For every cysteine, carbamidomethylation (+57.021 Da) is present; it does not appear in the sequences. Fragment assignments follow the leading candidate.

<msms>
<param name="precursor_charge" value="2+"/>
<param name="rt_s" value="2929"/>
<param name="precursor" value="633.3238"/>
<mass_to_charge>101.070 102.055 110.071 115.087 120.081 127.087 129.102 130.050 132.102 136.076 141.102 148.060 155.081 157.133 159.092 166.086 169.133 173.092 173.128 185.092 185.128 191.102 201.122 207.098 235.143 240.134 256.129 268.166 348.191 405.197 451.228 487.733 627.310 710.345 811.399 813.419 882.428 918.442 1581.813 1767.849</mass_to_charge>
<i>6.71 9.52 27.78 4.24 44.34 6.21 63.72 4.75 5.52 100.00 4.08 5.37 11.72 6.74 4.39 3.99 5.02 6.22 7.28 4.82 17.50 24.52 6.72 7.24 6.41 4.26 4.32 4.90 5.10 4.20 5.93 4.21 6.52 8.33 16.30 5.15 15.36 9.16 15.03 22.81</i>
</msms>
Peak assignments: imm Y = 136.076, a2 = 157.133, y2-H2O = 173.092, b2 = 185.128, y2 = 191.102, internal-PGL = 268.166, b3 = 348.191, y11 = 918.442
Candidates, best first:
- LAYPGLSSGGATTA (confidence 60%)
- none of these (confidence 40%)

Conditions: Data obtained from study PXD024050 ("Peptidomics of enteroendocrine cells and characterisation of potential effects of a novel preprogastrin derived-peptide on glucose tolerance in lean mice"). Organism of origin: Mus musculus. Prep note: protease digestion skipped. The measurements were made on Q Exactive.